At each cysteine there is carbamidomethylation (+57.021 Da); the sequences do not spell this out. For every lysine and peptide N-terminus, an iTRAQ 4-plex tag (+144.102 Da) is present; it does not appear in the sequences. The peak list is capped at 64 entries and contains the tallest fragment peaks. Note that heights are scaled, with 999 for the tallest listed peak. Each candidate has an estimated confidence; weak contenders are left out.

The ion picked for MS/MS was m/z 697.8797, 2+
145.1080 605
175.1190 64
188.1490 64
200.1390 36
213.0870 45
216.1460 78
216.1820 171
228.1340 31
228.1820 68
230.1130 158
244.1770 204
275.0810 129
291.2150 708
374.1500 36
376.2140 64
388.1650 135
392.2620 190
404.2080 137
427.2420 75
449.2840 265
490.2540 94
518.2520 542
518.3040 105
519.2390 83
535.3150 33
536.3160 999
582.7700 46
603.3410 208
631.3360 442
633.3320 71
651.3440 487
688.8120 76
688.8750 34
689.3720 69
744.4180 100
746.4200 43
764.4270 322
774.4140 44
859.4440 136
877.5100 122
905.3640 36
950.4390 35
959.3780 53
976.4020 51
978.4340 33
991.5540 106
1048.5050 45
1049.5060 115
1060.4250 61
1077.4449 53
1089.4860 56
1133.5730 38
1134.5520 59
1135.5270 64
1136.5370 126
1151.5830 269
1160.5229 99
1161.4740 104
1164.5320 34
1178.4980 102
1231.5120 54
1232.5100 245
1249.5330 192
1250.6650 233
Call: VCNLIDSGTK
How sure: 99%
Modified residues: only the fixed ones
Protein: Methylmalonate-semialdehyde/malonate-semialdehyde dehydrogenase [acylating], mitochondrial (Aldh6a1, Q9EQ20)
Location: 367-376
Precursor neutral mass: 1393.745 Da
Interpreted peaks: intact tag 145.1080 | internal NL-CO 200.1390 | a1 216.1820 | internal NL 228.1340 | b1 244.1770 | internal CN 275.0810 | y1 291.2150 | a2 376.2140 | internal CNL 388.1650 | y2 392.2620 | b2 404.2080 | y3 449.2840 | a3 490.2540 | b3 518.2520 | y4-H2O 518.3040 | y4 536.3160 | a4 603.3410 | b4 631.3360 | y5-H2O 633.3320 | y5 651.3440 | parent-H2O²⁺ 688.8750 | parent-NH3²⁺ 689.3720 | b5 744.4180 | y6-H2O 746.4200 | y6 764.4270 | b6 859.4440 | y7 877.5100 | y8 991.5540 | y9-H2O 1133.5730 | y9-NH3 1134.5520 | y9 1151.5830

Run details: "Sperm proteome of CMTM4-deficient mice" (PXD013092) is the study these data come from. The sample derives from Mus musculus. Sample conditions: material: sperm; itraq mix: Cmtm4 knockout and wild type. Digestion enzyme: trypsin. Recorded on Q Exactive.